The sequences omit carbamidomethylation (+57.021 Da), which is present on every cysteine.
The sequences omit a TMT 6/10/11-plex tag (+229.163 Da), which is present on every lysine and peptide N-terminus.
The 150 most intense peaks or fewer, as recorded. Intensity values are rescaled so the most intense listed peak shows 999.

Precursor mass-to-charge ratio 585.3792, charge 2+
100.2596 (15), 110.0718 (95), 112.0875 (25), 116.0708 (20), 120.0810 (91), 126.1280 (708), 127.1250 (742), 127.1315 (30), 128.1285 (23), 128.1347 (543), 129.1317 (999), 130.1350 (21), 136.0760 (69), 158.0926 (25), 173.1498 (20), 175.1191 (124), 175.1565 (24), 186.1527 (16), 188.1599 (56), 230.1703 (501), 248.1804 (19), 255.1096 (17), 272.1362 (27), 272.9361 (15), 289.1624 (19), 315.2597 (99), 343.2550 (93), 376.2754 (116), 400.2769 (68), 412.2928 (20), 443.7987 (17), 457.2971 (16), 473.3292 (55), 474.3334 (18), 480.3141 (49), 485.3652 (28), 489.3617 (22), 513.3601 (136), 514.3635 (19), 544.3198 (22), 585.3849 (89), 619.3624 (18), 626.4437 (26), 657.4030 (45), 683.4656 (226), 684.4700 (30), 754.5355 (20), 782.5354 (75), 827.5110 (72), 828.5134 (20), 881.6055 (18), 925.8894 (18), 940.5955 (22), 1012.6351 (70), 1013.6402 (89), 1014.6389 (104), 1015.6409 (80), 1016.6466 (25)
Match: LGLIGVVNR [90%] / LGIIGVVNR [5%]
The sequence fits with Ile and with Leu.
Mods: only the fixed ones | Chemical formula: C50[13C]4H97N14[15N]O13 | Mass error: -4.8 ppm | Share of listed intensity explained: 80% | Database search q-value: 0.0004
Labelled peaks, assuming the first: 129.1317 (reporter); 127.1250 (reporter); 126.1280 (reporter); 128.1347 (reporter); 230.1703 (whole tag); 683.4656 (b(5)); 513.3601 (b(3)); 175.1191 (y(1)); 315.2597 (a(1)); 343.2550 (b(1)); 585.3849 (precursor^2+); 782.5354 (b(6)); 827.5110 (y(8)); 400.2769 (b(2)); 657.4030 (y(6)); 684.4700 (b(5) M+1); 127.1315 (reporter); 485.3652 (a(3)); 272.1362 (y(2)-NH3); 626.4437 (b(4)); 158.0926 (y(1)-NH3); 112.0875 (Imm-R-NH3); 128.1285 (reporter); 544.3198 (y(5)); 130.1350 (reporter); 828.5134 (y(8) M+1); 754.5355 (a(6)); 514.3635 (b(3) M+1); 289.1624 (y(2)); 881.6055 (b(7))

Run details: Sample source (organism): Danio rerio. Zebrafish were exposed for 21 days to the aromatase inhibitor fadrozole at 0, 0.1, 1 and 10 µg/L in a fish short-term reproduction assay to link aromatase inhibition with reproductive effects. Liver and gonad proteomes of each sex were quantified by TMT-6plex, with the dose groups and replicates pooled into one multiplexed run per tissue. Sample conditions: material: testis; time: 21 days exposure. Proteolytic enzyme: trypsin. Measurements were performed with Q Exactive as the instrument.